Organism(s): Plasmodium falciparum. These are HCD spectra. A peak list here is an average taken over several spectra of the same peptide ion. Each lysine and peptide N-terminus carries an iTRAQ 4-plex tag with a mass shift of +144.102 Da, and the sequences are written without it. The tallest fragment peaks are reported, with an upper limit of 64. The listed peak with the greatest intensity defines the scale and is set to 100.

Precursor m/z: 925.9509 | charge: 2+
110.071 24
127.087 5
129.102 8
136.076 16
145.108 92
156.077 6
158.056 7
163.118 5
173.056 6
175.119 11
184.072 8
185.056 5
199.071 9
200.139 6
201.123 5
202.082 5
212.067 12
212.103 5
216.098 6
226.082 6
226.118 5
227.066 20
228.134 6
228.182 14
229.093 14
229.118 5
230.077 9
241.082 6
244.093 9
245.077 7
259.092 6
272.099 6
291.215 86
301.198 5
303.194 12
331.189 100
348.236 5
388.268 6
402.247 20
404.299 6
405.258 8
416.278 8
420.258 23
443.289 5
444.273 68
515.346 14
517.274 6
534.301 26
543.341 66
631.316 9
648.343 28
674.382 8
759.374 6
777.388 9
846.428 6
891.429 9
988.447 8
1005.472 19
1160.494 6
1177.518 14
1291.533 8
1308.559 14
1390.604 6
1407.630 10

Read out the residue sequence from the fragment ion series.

For precursor m/z 925.9509 and charge 2+: neutral mass 1849.887 Da.

y ladder (C-terminus first), start = water + proton (19.018):
y1 291.215: +272.197 = K(+144.10)
y2 420.258: +129.043 = E
y3 534.301: +114.043 = N
y4 648.343: +114.042 = N
y5 777.388: +129.045 = E
y6 891.429: +114.041 = N
y7 1005.472: +114.043 = N
y9 1177.518: +172.046 = a gap that fits D + G (order open)
y10 1308.559: +131.041 = M
y11 1407.630: +99.071 = V
Interval from the last y ion to the full peptide (MH+): 443.26 = a gap that fits L/I + W, after taking off the terminal +144.10 (order open)

b series (read from the N-terminus; start 1.007, a proton):
b1 331.189: +330.182 = W with the terminal +144.10
b2 444.273: +113.084 = L/I
b3 543.341: +99.068 = V
b4 674.382: +131.041 = M
b6 846.428: +172.046 = a gap that fits D + G (order open)

From these steps alone: WLVM[gap 172.046]NNENNEK. Leu and Ile weigh the same, so both are written L.

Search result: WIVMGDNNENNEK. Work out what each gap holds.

GD accounts for the 172.046 gap (calc. 172.048).
Peptide mass: 1849.887 Da (calculated).

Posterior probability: 0.99
Ions assigned: b1 (331.189); tag ion (145.108); y1 (291.215); b2 (444.273); b3 (543.341); y4 (648.343); y3 (534.301); y2 (420.258); y2-H2O (402.247); y7 (1005.472); internal NN (229.093); y9 (1177.518); y10 (1308.559); a3 (515.346); a1 (303.194); y11 (1407.630); internal NE (244.093); y5 (777.388); y6 (891.429); y4-NH3 (631.316); internal DN (230.077); a2 (416.278); y10-NH3 (1291.533); b4 (674.382); y7-NH3 (988.447); y9-NH3 (1160.494); b6 (846.428); y5-H2O (759.374); internal GD (173.056); internal NE-H2O (226.082); internal NE-CO (216.098); y3-NH3 (517.274); y11-NH3 (1390.604); internal DN-CO (202.082)